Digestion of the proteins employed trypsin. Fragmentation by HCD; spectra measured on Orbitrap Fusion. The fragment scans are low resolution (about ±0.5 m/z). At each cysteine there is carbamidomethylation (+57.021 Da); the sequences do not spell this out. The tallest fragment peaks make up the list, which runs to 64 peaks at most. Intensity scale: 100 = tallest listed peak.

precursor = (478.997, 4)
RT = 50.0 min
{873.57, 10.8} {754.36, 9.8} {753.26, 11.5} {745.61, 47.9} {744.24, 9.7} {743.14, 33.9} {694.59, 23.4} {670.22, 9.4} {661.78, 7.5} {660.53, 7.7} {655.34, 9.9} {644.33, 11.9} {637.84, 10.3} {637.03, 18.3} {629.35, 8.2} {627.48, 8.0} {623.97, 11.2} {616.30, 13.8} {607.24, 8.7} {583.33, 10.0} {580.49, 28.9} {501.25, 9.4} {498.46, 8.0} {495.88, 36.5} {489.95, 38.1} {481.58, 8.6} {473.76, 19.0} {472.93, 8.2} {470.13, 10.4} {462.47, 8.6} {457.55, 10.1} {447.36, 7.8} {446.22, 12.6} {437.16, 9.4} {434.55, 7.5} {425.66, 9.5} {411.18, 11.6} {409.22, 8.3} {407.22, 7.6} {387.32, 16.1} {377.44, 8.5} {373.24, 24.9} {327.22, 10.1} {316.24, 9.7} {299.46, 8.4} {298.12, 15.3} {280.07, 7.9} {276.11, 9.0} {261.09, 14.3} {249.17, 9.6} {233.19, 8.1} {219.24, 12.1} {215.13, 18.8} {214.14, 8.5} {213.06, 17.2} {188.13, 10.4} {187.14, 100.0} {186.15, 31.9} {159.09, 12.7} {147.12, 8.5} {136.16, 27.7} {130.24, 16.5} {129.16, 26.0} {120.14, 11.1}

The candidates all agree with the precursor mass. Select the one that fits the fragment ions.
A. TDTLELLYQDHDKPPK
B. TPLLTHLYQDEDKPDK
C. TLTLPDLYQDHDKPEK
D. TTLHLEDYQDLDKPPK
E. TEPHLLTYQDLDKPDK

C (TLTLPDLYQDHDKPEK). Series b and y, matched ions: 1 for A, 4 for B, 19 for C, 4 for D and 3 for E.

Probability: 99%
Interpreted peaks:
  136.16 immonium Y
  147.12 y1
  187.14 a2
  215.13 b2
  276.11 y2
  298.12 b3-H2O
  316.24 b3
  373.24 y3
  411.18 b4-H2O
  434.55 y7++
  495.88 y12+++
  501.25 y4
  580.49 y9++
  616.30 y5
  637.03 y10++
  694.59 y11++
  743.14 y12++
  753.26 y6